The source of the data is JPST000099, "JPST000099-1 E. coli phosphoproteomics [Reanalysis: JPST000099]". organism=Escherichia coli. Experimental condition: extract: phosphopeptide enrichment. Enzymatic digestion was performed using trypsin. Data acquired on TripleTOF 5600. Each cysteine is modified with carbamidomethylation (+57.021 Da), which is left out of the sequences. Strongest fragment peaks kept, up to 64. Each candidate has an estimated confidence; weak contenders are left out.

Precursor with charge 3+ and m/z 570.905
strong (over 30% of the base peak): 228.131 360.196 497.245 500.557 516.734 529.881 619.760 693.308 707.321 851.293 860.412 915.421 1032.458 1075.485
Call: LNFS[Phospho]HGDYAEHGQR
Reliability: strong, 90%
Next best: none
Elemental formula: C70H100N23O26P; Calculated monoisotopic mass: 1709.6947 Da; Intensity explained: 52%; Bond coverage: 4 of 13; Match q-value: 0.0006; Protein: Pyruvate kinase I (pykF, P0AD62); Location: 33-46; Species: Escherichia coli; Measured neutral mass: 1709.693 Da; Order not shown by the fragments: L1-N2, F3-H5, G6-D7, Y8-H11, G12-R14
Marked peaks:
860.412,y7
360.196,y3
693.308,y12-H3PO4^2
1032.458,y9
851.293,b7
619.760,y11-H3PO4^2
228.131,b2
516.734,y9^2